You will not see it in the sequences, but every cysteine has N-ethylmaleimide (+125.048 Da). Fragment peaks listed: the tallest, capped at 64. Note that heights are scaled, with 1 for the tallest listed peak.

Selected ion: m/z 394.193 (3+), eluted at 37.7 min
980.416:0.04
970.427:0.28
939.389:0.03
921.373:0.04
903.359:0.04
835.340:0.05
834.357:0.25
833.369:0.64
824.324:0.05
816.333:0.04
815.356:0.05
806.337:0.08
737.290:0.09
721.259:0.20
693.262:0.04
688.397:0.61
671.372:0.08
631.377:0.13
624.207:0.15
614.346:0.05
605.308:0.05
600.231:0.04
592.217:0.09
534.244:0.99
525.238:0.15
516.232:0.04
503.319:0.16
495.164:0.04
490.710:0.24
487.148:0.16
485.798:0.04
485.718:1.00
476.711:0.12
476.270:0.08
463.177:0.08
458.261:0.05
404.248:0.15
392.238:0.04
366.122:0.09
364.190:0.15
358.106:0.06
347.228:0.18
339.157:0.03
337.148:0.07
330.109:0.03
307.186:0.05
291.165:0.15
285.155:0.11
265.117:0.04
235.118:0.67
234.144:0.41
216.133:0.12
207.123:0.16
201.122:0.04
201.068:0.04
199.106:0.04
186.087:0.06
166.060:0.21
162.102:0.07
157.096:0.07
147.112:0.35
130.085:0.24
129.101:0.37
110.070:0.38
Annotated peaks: 147.112 [y1] | 234.144 [y2] | 347.228 [y3] | 476.270 [y4] | 605.308 [y5] | 833.369 [y6] | 970.427 [y7] | 485.718 [y7^2] | 534.244 [y8^2] | 129.101 [y1-H2O] | 130.085 [y1-NH3] | 216.133 [y2-H2O] | 458.261 [y4-H2O] | 815.356 [y6-H2O] | 476.711 [y7-H2O^2] | 525.238 [y8-H2O^2] | 816.333 [b6-H2O] | 201.122 [int(LS)] | 207.123 [int(PH-CO)] | 235.118 [int(PH)] | 330.109 [int(CE-CO)] | 358.106 [int(CE)] | 366.122 [int(HC)] | 463.177 [int(PHC)] | 487.148 [int(CEE)] | 495.164 [int(HCE)] | 592.217 [int(PHCE)] | 600.231 [int(CEEL)] | 624.207 [int(HCEE)] | 721.259 [int(PHCEE)] | 110.070 [H immonium]
Rank 1: LPHCEELSK
ID confidence: very high
Mods: only the fixed ones
Cleavages seen: 8 of 8
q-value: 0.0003
Neutral mass: 1179.557 Da
Order taken from the database: none

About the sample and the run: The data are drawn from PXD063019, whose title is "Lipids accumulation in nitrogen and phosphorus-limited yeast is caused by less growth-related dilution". Species listed for the study: Yarrowia lipolytica and Rhodotorula toruloides. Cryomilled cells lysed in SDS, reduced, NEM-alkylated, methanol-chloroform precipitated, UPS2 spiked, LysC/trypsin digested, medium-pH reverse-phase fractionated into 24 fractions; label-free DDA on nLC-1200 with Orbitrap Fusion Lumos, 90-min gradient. Sample conditions: strain: IFO0880; material: cells; method: label-free data-dependent acquisition, Orbitrap Fusion Lumos. Peptides were generated by digestion with trypsin. Precursor fragmentation: HCD.